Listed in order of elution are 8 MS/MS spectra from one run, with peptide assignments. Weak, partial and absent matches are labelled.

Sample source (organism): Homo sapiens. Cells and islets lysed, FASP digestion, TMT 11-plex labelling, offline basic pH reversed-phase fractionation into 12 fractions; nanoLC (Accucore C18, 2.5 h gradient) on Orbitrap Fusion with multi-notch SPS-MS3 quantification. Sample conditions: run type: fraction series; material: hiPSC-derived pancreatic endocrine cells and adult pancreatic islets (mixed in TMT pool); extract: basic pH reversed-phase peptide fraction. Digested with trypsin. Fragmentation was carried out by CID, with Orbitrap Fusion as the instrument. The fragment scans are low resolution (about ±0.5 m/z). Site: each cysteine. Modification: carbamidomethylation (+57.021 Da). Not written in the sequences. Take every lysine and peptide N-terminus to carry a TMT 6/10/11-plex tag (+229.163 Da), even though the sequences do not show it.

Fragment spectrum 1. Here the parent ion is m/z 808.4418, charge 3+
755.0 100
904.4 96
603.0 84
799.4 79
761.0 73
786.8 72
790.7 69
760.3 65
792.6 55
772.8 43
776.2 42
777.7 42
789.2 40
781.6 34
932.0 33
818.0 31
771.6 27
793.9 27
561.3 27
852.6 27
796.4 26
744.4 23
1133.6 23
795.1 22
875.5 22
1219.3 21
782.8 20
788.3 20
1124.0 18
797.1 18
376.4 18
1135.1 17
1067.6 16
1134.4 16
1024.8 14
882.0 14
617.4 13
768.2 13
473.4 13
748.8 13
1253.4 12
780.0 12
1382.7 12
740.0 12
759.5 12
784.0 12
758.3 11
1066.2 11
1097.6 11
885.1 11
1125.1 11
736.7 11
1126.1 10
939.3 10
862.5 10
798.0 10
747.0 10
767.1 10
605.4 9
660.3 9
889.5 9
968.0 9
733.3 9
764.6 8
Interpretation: SEDLDN(+0.98)SIDKTEAGIK, probable, 95%
Assigned peaks:
755.0 100 <unassigned>
904.4 96 <b6>
603.0 84 <y7(2+)>
799.4 79 <unassigned>
761.0 73 <y10(2+)>
786.8 72 <unassigned>
790.7 69 <unassigned>
760.3 65 <unassigned>
792.6 55 <unassigned>
772.8 43 <unassigned>
776.2 42 <unassigned>
777.7 42 <unassigned>
789.2 40 <b10(2+) or b5>
781.6 34 <unassigned>
932.0 33 <y13(2+)>
818.0 31 <y11(2+)>
771.6 27 <unassigned>
793.9 27 <unassigned>
561.3 27 <b3>
852.6 27 <unassigned>
796.4 26 <unassigned>
744.4 23 <unassigned>
1133.6 23 <unassigned>
795.1 22 <unassigned>
875.5 22 <y12(2+)>
1219.3 21 <b9>
782.8 20 <unassigned>
788.3 20 <unassigned>
1124.0 18 <unassigned>
797.1 18 <unassigned>
376.4 18 <y1>
1135.1 17 <unassigned>
1067.6 16 <unassigned>
1134.4 16 <unassigned>
1024.8 14 <b15(2+)>
882.0 14 <unassigned>
617.4 13 <y4>
768.2 13 <unassigned>
473.4 13 <unassigned>
748.8 13 <unassigned>
1253.4 12 <unassigned>
780.0 12 <b10-H2O(2+)>
1382.7 12 <unassigned>
740.0 12 <unassigned>
759.5 12 <unassigned>
784.0 12 <unassigned>
758.3 11 <unassigned>
1066.2 11 <unassigned>
1097.6 11 <unassigned>
885.1 11 <unassigned>
1125.1 11 <unassigned>
736.7 11 <unassigned>
1126.1 10 <unassigned>
939.3 10 <b13(2+)>
862.5 10 <unassigned>
798.0 10 <unassigned>
747.0 10 <unassigned>
767.1 10 <unassigned>
605.4 9 <unassigned>
660.3 9 <y8(2+) or y14(3+)>
889.5 9 <unassigned>
968.0 9 <b14(2+)>
733.3 9 <unassigned>
764.6 8 <unassigned>

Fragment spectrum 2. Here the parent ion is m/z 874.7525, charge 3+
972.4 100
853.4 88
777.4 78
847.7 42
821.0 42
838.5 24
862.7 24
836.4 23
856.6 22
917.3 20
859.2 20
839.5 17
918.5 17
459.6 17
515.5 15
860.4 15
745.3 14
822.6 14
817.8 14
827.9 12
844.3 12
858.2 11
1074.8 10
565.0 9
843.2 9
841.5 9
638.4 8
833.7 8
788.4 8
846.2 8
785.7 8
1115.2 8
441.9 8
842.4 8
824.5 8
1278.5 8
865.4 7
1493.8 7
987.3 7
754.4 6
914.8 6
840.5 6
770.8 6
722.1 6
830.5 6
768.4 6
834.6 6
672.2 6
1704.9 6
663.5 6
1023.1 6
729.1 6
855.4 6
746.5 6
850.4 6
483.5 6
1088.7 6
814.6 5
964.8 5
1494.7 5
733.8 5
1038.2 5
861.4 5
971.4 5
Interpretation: SESPDHM(+15.99)VSQYQQALEEIER via the M+1 peak, secure, 98%
Assigned peaks:
972.4 100 <unassigned>
853.4 88 <unassigned>
777.4 78 <unassigned>
847.7 42 <unassigned>
821.0 42 <unassigned>
838.5 24 <unassigned>
862.7 24 <unassigned>
836.4 23 <unassigned>
856.6 22 <unassigned>
917.3 20 <b14(2+)>
859.2 20 <y7>
839.5 17 <unassigned>
918.5 17 <unassigned>
459.6 17 <unassigned>
515.5 15 <b7(2+)>
860.4 15 <unassigned>
745.3 14 <b5>
822.6 14 <unassigned>
817.8 14 <b12(2+)>
827.9 12 <unassigned>
844.3 12 <unassigned>
858.2 11 <unassigned>
1074.8 10 <unassigned>
565.0 9 <b8(2+)>
843.2 9 <unassigned>
841.5 9 <y7-H2O>
638.4 8 <unassigned>
833.7 8 <unassigned>
788.4 8 <y6>
846.2 8 <unassigned>
785.7 8 <unassigned>
1115.2 8 <unassigned>
441.9 8 <b6(2+)>
842.4 8 <unassigned>
824.5 8 <unassigned>
1278.5 8 <y10>
865.4 7 <unassigned>
1493.8 7 <y12>
987.3 7 <unassigned>
754.4 6 <unassigned>
914.8 6 <unassigned>
840.5 6 <unassigned>
770.8 6 <unassigned>
722.1 6 <unassigned>
830.5 6 <unassigned>
768.4 6 <unassigned>
834.6 6 <unassigned>
672.2 6 <b10(2+)>
1704.9 6 <unassigned>
663.5 6 <b10-H2O(2+)>
1023.1 6 <unassigned>
729.1 6 <unassigned>
855.4 6 <unassigned>
746.5 6 <b5+i>
850.4 6 <unassigned>
483.5 6 <unassigned>
1088.7 6 <y18(2+)>
814.6 5 <unassigned>
964.8 5 <unassigned>
1494.7 5 <y12+i>
733.8 5 <unassigned>
1038.2 5 <unassigned>
861.4 5 <unassigned>
971.4 5 <unassigned>

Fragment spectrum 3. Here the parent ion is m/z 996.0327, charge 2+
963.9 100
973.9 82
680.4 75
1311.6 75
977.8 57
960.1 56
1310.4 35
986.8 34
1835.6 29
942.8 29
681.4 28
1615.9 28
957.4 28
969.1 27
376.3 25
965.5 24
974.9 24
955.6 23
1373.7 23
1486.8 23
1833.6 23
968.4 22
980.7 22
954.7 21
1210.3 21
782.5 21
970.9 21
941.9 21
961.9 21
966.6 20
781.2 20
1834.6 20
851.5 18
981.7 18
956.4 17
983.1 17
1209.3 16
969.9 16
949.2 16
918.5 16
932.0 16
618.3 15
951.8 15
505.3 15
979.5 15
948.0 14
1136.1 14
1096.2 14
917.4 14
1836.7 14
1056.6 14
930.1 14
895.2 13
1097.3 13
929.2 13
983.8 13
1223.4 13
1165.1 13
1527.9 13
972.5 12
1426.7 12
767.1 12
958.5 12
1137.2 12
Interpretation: SFTDSSGAN(+0.98)IYLEK, favoured, 65%
Assigned peaks:
963.9 100 <unassigned>
973.9 82 <unassigned>
680.4 75 <b4>
1311.6 75 <y10>
977.8 57 <unassigned>
960.1 56 <unassigned>
1310.4 35 <unassigned>
986.8 34 <precursor-H2O(2+)>
1835.6 29 <unassigned>
942.8 29 <unassigned>
681.4 28 <b4+i>
1615.9 28 <b13>
957.4 28 <unassigned>
969.1 27 <unassigned>
376.3 25 <y1>
965.5 24 <unassigned>
974.9 24 <unassigned>
955.6 23 <unassigned>
1373.7 23 <b11>
1486.8 23 <b12>
1833.6 23 <unassigned>
968.4 22 <unassigned>
980.7 22 <unassigned>
954.7 21 <unassigned>
1210.3 21 <unassigned>
782.5 21 <unassigned>
970.9 21 <unassigned>
941.9 21 <unassigned>
961.9 21 <unassigned>
966.6 20 <unassigned>
781.2 20 <unassigned>
1834.6 20 <unassigned>
851.5 18 <unassigned>
981.7 18 <unassigned>
956.4 17 <unassigned>
983.1 17 <unassigned>
1209.3 16 <unassigned>
969.9 16 <unassigned>
949.2 16 <unassigned>
918.5 16 <unassigned>
932.0 16 <unassigned>
618.3 15 <y3>
951.8 15 <unassigned>
505.3 15 <y2>
979.5 15 <unassigned>
948.0 14 <unassigned>
1136.1 14 <unassigned>
1096.2 14 <unassigned>
917.4 14 <unassigned>
1836.7 14 <unassigned>
1056.6 14 <unassigned>
930.1 14 <unassigned>
895.2 13 <unassigned>
1097.3 13 <unassigned>
929.2 13 <unassigned>
983.8 13 <unassigned>
1223.4 13 <unassigned>
1165.1 13 <unassigned>
1527.9 13 <y12>
972.5 12 <unassigned>
1426.7 12 <y11>
767.1 12 <unassigned>
958.5 12 <unassigned>
1137.2 12 <unassigned>

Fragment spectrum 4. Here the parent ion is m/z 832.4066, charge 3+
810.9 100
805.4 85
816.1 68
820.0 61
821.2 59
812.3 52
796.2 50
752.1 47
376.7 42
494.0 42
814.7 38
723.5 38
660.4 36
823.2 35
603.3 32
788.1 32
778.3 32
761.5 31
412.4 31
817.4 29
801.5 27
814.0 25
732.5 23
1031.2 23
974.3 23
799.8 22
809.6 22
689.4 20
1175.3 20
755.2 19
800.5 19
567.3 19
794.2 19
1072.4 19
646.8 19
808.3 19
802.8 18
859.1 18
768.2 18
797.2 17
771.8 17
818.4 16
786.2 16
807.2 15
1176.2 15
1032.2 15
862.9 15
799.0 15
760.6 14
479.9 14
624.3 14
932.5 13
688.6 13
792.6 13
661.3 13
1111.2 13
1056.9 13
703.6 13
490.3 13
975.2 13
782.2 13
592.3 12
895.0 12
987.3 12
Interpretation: AWHQAYFGEGSGPVM(+15.99)LDEVR via the M+1 peak, probable, 95%
Assigned peaks:
810.9 100 <unassigned>
805.4 85 <unassigned>
816.1 68 <unassigned>
820.0 61 <unassigned>
821.2 59 <unassigned>
812.3 52 <unassigned>
796.2 50 <unassigned>
752.1 47 <b4>
376.7 42 <b4(2+)>
494.0 42 <unassigned>
814.7 38 <unassigned>
723.5 38 <unassigned>
660.4 36 <b9(2+)>
823.2 35 <b5>
603.3 32 <unassigned>
788.1 32 <unassigned>
778.3 32 <y6>
761.5 31 <unassigned>
412.4 31 <b5(2+)>
817.4 29 <unassigned>
801.5 27 <unassigned>
814.0 25 <unassigned>
732.5 23 <b11(2+)>
1031.2 23 <y9>
974.3 23 <y8>
799.8 22 <unassigned>
809.6 22 <b13(2+)>
689.4 20 <unassigned>
1175.3 20 <y11>
755.2 19 <y14(2+)>
800.5 19 <unassigned>
567.3 19 <b7(2+)>
794.2 19 <unassigned>
1072.4 19 <unassigned>
646.8 19 <unassigned>
808.3 19 <unassigned>
802.8 18 <unassigned>
859.1 18 <b14(2+) or y7-H2O>
768.2 18 <unassigned>
797.2 17 <unassigned>
771.8 17 <unassigned>
818.4 16 <unassigned>
786.2 16 <unassigned>
807.2 15 <unassigned>
1176.2 15 <y11+i>
1032.2 15 <y9+i>
862.9 15 <unassigned>
799.0 15 <unassigned>
760.6 14 <b12(2+)>
479.9 14 <unassigned>
624.3 14 <b3>
932.5 13 <b15(2+)>
688.6 13 <b10(2+)>
792.6 13 <unassigned>
661.3 13 <unassigned>
1111.2 13 <b18(2+)>
1056.9 13 <unassigned>
703.6 13 <unassigned>
490.3 13 <unassigned>
975.2 13 <y8+i>
782.2 13 <unassigned>
592.3 12 <unassigned>
895.0 12 <unassigned>
987.3 12 <unassigned>

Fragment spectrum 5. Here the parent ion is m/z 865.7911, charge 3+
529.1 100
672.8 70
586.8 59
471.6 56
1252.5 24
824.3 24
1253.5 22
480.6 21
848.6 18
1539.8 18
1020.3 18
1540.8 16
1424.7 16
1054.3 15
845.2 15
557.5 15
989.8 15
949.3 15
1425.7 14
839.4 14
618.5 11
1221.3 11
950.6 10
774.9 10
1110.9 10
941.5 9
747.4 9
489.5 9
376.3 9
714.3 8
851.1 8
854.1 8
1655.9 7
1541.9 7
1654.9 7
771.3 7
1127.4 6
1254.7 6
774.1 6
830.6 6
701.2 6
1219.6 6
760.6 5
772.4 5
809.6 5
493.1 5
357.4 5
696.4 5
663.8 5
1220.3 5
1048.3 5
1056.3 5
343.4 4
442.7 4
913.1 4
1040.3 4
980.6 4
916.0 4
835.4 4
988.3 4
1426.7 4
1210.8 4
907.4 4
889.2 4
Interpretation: IVDRIDN(+0.98)DGDGFVTTEELK, secure, 98%
Assigned peaks:
529.1 100 <b7(2+)>
672.8 70 <b10(2+)>
586.8 59 <b8(2+)>
471.6 56 <b6(2+)>
1252.5 24 <unassigned>
824.3 24 <b13(2+)>
1253.5 22 <unassigned>
480.6 21 <unassigned>
848.6 18 <y5>
1539.8 18 <y12>
1020.3 18 <y16(2+)>
1540.8 16 <y12+i>
1424.7 16 <y11>
1054.3 15 <b17(2+)>
845.2 15 <unassigned>
557.5 15 <b3>
989.8 15 <b16(2+)>
949.3 15 <y6>
1425.7 14 <y11+i>
839.4 14 <unassigned>
618.5 11 <y3>
1221.3 11 <unassigned>
950.6 10 <unassigned>
774.9 10 <b12(2+)>
1110.9 10 <b18(2+)>
941.5 9 <b6>
747.4 9 <y4>
489.5 9 <y2>
376.3 9 <y1>
714.3 8 <unassigned>
851.1 8 <unassigned>
854.1 8 <unassigned>
1655.9 7 <y13+i>
1541.9 7 <unassigned>
1654.9 7 <y13>
771.3 7 <unassigned>
1127.4 6 <y18(2+)>
1254.7 6 <unassigned>
774.1 6 <unassigned>
830.6 6 <y5-H2O>
701.2 6 <b11(2+)>
1219.6 6 <unassigned>
760.6 5 <unassigned>
772.4 5 <unassigned>
809.6 5 <b5-NH3>
493.1 5 <unassigned>
357.4 5 <b4(2+)>
696.4 5 <b4-NH3>
663.8 5 <unassigned>
1220.3 5 <unassigned>
1048.3 5 <unassigned>
1056.3 5 <unassigned>
343.4 4 <b1>
442.7 4 <unassigned>
913.1 4 <unassigned>
1040.3 4 <unassigned>
980.6 4 <b16-H2O(2+)>
916.0 4 <b15-H2O(2+)>
835.4 4 <unassigned>
988.3 4 <unassigned>
1426.7 4 <unassigned>
1210.8 4 <unassigned>
907.4 4 <unassigned>
889.2 4 <unassigned>

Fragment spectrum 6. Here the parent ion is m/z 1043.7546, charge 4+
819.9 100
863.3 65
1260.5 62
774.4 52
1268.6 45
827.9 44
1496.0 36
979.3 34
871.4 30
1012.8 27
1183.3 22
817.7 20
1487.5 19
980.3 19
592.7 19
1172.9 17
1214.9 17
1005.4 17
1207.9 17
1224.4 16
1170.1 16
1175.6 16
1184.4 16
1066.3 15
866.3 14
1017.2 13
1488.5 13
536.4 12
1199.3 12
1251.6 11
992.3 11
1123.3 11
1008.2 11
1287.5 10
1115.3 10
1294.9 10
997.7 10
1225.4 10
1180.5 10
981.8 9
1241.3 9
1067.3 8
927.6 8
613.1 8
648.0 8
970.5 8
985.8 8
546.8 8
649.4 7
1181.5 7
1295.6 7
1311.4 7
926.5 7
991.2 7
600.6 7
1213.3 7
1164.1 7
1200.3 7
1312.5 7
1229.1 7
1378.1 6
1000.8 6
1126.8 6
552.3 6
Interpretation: VGYTTDISGTSCIDLDECSQSPKP(+15.99)CNYICK, outside chance, 25%; or VGYTTDISGTSCIDLDECSQSP(+15.99)KPCNYICK, outside chance, 5%
Assigned peaks (best match):
819.9 100 <unassigned>
863.3 65 <y17(3+)>
1260.5 62 <b21(2+)>
774.4 52 <unassigned>
1268.6 45 <unassigned>
827.9 44 <unassigned>
1496.0 36 <unassigned>
979.3 34 <b7>
871.4 30 <unassigned>
1012.8 27 <unassigned>
1183.3 22 <unassigned>
817.7 20 <unassigned>
1487.5 19 <b23(2+)>
980.3 19 <b7+i>
592.7 19 <unassigned>
1172.9 17 <unassigned>
1214.9 17 <unassigned>
1005.4 17 <unassigned>
1207.9 17 <unassigned>
1224.4 16 <b10>
1170.1 16 <unassigned>
1175.6 16 <unassigned>
1184.4 16 <unassigned>
1066.3 15 <b8>
866.3 14 <b6>
1017.2 13 <y21(3+)>
1488.5 13 <unassigned>
536.4 12 <y2>
1199.3 12 <y7>
1251.6 11 <unassigned>
992.3 11 <unassigned>
1123.3 11 <b9 or y14(2+)>
1008.2 11 <unassigned>
1287.5 10 <unassigned>
1115.3 10 <unassigned>
1294.9 10 <y17(2+)>
997.7 10 <unassigned>
1225.4 10 <b10+i>
1180.5 10 <y15(2+)>
981.8 9 <unassigned>
1241.3 9 <unassigned>
1067.3 8 <b8+i>
927.6 8 <unassigned>
613.1 8 <unassigned>
648.0 8 <unassigned>
970.5 8 <unassigned>
985.8 8 <unassigned>
546.8 8 <unassigned>
649.4 7 <y3>
1181.5 7 <unassigned>
1295.6 7 <unassigned>
1311.4 7 <b11>
926.5 7 <unassigned>
991.2 7 <unassigned>
600.6 7 <unassigned>
1213.3 7 <unassigned>
1164.1 7 <unassigned>
1200.3 7 <y7+i>
1312.5 7 <b11+i>
1229.1 7 <unassigned>
1378.1 6 <unassigned>
1000.8 6 <unassigned>
1126.8 6 <unassigned>
552.3 6 <unassigned>

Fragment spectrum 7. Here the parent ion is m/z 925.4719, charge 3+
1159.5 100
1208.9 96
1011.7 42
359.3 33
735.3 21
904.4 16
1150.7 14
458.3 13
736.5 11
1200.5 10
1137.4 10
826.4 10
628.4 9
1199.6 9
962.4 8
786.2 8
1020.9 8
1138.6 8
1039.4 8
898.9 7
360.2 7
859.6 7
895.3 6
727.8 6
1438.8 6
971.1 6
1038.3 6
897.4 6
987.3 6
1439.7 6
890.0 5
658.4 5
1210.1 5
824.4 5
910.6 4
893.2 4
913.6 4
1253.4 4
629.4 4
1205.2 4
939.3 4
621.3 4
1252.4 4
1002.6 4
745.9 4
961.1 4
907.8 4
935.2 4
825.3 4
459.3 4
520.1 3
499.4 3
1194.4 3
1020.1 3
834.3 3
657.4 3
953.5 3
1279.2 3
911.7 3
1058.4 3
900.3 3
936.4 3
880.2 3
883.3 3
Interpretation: GLVEPVDVVDN(+0.98)ADGTQTVNYVPSR, favoured, 75%; or GLVEPVDVVDNADGTQ(+0.98)TVNYVPSR, outside chance, 5%
Assigned peaks (best match):
1159.5 100 <b20(2+)>
1208.9 96 <b21(2+)>
1011.7 42 <b18-H2O(2+)>
359.3 33 <y3>
735.3 21 <y6>
904.4 16 <unassigned>
1150.7 14 <unassigned>
458.3 13 <y4>
736.5 11 <unassigned>
1200.5 10 <unassigned>
1137.4 10 <unassigned>
826.4 10 <unassigned>
628.4 9 <b4>
1199.6 9 <b21-H2O(2+)>
962.4 8 <b17-H2O(2+) or b17-NH3(2+)>
786.2 8 <unassigned>
1020.9 8 <b18(2+)>
1138.6 8 <unassigned>
1039.4 8 <unassigned>
898.9 7 <unassigned>
360.2 7 <y3+i>
859.6 7 <unassigned>
895.3 6 <unassigned>
727.8 6 <unassigned>
1438.8 6 <b12>
971.1 6 <b17(2+)>
1038.3 6 <unassigned>
897.4 6 <unassigned>
987.3 6 <unassigned>
1439.7 6 <b12+i>
890.0 5 <unassigned>
658.4 5 <unassigned>
1210.1 5 <unassigned>
824.4 5 <unassigned>
910.6 4 <unassigned>
893.2 4 <unassigned>
913.6 4 <unassigned>
1253.4 4 <unassigned>
629.4 4 <b4+i>
1205.2 4 <unassigned>
939.3 4 <unassigned>
621.3 4 <y5>
1252.4 4 <unassigned>
1002.6 4 <unassigned>
745.9 4 <unassigned>
961.1 4 <unassigned>
907.8 4 <unassigned>
935.2 4 <unassigned>
825.3 4 <unassigned>
459.3 4 <y4+i>
520.1 3 <unassigned>
499.4 3 <b3>
1194.4 3 <unassigned>
1020.1 3 <unassigned>
834.3 3 <unassigned>
657.4 3 <unassigned>
953.5 3 <unassigned>
1279.2 3 <unassigned>
911.7 3 <unassigned>
1058.4 3 <unassigned>
900.3 3 <unassigned>
936.4 3 <unassigned>
880.2 3 <unassigned>
883.3 3 <unassigned>

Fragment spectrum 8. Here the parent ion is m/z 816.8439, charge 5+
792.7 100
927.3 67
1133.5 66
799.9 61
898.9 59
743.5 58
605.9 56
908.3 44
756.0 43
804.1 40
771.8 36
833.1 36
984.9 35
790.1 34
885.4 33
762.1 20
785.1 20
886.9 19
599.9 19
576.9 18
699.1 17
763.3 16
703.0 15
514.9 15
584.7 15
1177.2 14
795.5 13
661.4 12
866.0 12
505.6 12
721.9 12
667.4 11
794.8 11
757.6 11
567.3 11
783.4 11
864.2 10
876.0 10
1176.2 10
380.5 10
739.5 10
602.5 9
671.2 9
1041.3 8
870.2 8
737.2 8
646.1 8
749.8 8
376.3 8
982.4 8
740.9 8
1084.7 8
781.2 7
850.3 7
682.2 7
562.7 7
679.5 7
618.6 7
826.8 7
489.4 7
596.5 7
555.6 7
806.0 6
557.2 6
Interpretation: GKDEAM(+15.99)AIGGHWSPSLDGPDPEKDPSVLIK via the M+1 peak, probable, 90%; or GKDEAMAIGGHW(+15.99)SPSLDGPDPEKDPSVLIK via the M+1 peak, outside chance, 10%
Assigned peaks (best match):
792.7 100 <y10(2+)>
927.3 67 <y13(2+)>
1133.5 66 <y17(2+)>
799.9 61 <unassigned>
898.9 59 <unassigned>
743.5 58 <unassigned>
605.9 56 <unassigned>
908.3 44 <b22(3+) or b13(2+)>
756.0 43 <y17(3+)>
804.1 40 <unassigned>
771.8 36 <b11(2+)>
833.1 36 <b20(3+)>
984.9 35 <y14(2+)>
790.1 34 <unassigned>
885.4 33 <y6>
762.1 20 <unassigned>
785.1 20 <y18(3+)>
886.9 19 <unassigned>
599.9 19 <unassigned>
576.9 18 <unassigned>
699.1 17 <unassigned>
763.3 16 <unassigned>
703.0 15 <b10(2+)>
514.9 15 <unassigned>
584.7 15 <unassigned>
1177.2 14 <unassigned>
795.5 13 <unassigned>
661.4 12 <unassigned>
866.0 12 <unassigned>
505.6 12 <unassigned>
721.9 12 <unassigned>
667.4 11 <unassigned>
794.8 11 <b19(3+)>
757.6 11 <unassigned>
567.3 11 <unassigned>
783.4 11 <unassigned>
864.2 10 <unassigned>
876.0 10 <unassigned>
1176.2 10 <unassigned>
380.5 10 <b3(2+)>
739.5 10 <unassigned>
602.5 9 <y3>
671.2 9 <unassigned>
1041.3 8 <y15(2+)>
870.2 8 <unassigned>
737.2 8 <unassigned>
646.1 8 <b8(2+)>
749.8 8 <unassigned>
376.3 8 <y1>
982.4 8 <unassigned>
740.9 8 <unassigned>
1084.7 8 <y16(2+)>
781.2 7 <unassigned>
850.3 7 <y11(2+)>
682.2 7 <unassigned>
562.7 7 <unassigned>
679.5 7 <y8(2+)>
618.6 7 <unassigned>
826.8 7 <unassigned>
489.4 7 <y2>
596.5 7 <unassigned>
555.6 7 <unassigned>
806.0 6 <unassigned>
557.2 6 <unassigned>